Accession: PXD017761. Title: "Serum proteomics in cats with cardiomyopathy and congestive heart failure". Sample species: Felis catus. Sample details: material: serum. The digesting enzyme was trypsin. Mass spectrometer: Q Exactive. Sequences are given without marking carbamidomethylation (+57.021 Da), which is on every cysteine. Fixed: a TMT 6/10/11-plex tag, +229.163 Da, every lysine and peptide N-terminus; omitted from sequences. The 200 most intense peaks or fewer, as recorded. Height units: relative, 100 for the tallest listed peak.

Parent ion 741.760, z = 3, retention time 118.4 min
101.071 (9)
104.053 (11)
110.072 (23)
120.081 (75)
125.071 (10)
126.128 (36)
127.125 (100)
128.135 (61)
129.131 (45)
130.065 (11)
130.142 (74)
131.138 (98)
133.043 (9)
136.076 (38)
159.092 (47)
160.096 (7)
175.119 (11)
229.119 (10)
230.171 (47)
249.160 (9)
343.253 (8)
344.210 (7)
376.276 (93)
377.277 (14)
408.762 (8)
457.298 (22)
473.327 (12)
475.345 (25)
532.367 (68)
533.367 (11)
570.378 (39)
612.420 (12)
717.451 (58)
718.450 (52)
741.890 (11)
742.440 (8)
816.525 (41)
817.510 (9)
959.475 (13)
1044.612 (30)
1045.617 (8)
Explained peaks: 104.053 is imm(M), 120.081 is imm(F), 126.128 is reporter, 127.125 is reporter, 128.135 is reporter, 129.131 is reporter, 130.142 is reporter, 131.138 is reporter, 159.092 is imm(W), 160.096 is imm(W) 13C, 229.119 is internal-ID, 230.171 is cleaved tag, 344.210 is b1, 376.276 is y1, 377.277 is y1 13C, 457.298 is b2, 475.345 is y2, 532.367 is y3, 533.367 is y3 13C, 570.378 is b3, 717.451 is b4, 718.450 is b4 13C, 816.525 is b5
Rank 1: NILFVIDVSGSMWGVK (99%)
Matched intensity: 81%
From protein: Inter-alpha-trypsin inhibitor heavy chain 2 (ITIH2, A0ABI7Y5K4)
Location: 310-325
Observed mass: 2222.258 Da
Residues the ladder does not order: I6-W13